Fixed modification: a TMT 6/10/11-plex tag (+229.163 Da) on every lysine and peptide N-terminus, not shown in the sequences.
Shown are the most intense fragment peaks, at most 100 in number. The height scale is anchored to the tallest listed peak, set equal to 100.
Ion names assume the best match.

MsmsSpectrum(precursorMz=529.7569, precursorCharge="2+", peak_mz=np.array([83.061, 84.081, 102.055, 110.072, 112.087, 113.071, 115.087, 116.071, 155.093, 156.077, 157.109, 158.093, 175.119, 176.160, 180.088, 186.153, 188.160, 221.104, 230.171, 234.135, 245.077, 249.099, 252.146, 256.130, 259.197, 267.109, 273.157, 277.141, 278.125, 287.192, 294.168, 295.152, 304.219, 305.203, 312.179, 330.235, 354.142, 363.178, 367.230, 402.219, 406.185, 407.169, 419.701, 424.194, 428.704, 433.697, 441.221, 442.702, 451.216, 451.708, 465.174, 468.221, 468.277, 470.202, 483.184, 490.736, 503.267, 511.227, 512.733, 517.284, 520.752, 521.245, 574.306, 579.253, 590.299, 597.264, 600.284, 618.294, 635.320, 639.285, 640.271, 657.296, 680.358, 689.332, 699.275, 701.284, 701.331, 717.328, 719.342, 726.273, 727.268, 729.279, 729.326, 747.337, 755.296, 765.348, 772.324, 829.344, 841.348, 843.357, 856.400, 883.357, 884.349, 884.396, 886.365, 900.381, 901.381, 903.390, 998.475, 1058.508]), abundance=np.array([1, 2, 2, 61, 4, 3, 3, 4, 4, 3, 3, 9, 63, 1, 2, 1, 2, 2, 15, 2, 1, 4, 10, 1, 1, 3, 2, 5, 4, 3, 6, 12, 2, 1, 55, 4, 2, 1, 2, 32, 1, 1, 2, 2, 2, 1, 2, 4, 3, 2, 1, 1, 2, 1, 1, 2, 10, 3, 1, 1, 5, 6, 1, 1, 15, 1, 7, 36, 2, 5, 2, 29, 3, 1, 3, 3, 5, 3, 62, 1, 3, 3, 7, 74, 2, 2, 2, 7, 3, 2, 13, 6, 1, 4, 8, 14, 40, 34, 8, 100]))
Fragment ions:
- 175.119: y1
- 312.179: y2
- 441.221: y3
- 657.296: y5
- 772.324: y6
- 287.192: b1
- 402.219: b2
- 618.294: b4
- 747.337: b5
- 884.396: b6
- 442.702: b6^2+
- 157.109: y1-H2O
- 158.093: y1-NH3
- 294.168: y2-H2O
- 295.152: y2-NH3
- 424.194: y3-NH3
- 511.227: y4-NH3
- 639.285: y5-H2O
- 640.271: y5-NH3
- 755.296: y6-NH3
- 600.284: b4-H2O
- 729.326: b5-H2O
- 433.697: b6-H2O^2+
- 259.197: a1
- 503.267: a3
- 590.299: a4
- 719.342: a5
- 856.400: a6
- 520.752: p-H2O^2+
- 521.245: p-NH3^2+
- 1058.508: p
- 245.077: internal DQ[Deamidated]
- 249.099: internal EH-H2O
- 267.109: internal EH
- 354.142: internal SEH
- 483.184: internal Q[Deamidated]SEH
- 102.055: imm. E
- 110.072: imm. H
- 112.087: imm. R-NH3
- 230.171: whole tag
Interpretation: GDQ[Deamidated]SEHR
Probability correct: 0.95
Modified residues: deamidation on Q3
Elemental formula: C39[13C]4H68N13[15N]O17
Calculated monoisotopic mass: 1057.4991 Da
Cleavages seen: 5 of 6
From protein: Glycine N-methyltransferase (Gnmt, Q9QXF8)
Residues: 149-155
Protein's organism: Mus musculus
Residues the ladder does not order: Q3-S4

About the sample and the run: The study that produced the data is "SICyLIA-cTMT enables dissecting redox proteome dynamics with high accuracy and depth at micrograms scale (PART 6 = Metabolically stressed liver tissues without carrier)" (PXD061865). Sample species: Mus musculus. The sample: strain: C57BL/6J background; material: liver; tmt channels: wild type and ob/ob mouse livers. Proteolysis: trypsin. The instrument used was Orbitrap Fusion Lumos. The software merged each recognised isotope cluster into one peak at charge 1.